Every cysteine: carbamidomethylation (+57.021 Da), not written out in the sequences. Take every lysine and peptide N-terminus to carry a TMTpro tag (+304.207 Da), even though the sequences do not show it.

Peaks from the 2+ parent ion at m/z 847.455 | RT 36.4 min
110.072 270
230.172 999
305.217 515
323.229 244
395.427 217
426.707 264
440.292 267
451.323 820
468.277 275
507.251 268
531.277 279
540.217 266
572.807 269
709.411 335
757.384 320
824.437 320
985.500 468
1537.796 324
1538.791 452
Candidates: {"YGMTLDEEK": "99%"}
Chemical formula: C62[13C]14H122N12[15N]4O24S
Monoisotopic mass: 1692.8890 Da
Share of listed intensity explained: 46%
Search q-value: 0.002
From protein: Teneurin-3 (Tenm3, Q9WTS6)
Position in protein: 2625-2633
Taxon: Mus musculus
Precursor neutral mass: 1692.895 Da
Marked peaks: 305.217 = tag ion | 440.292 = a1 | 451.323 = y1 | 468.277 = b1 | 709.411 = y3 | 757.384 = b4 | 824.437 = y4 | 985.500 = b6

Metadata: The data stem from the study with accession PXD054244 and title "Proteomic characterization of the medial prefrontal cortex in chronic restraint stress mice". The analysed material came from Mus musculus. The sample: material: medial prefrontal cortex. Cleaved with trypsin. Note that the instrument was Orbitrap Fusion Lumos.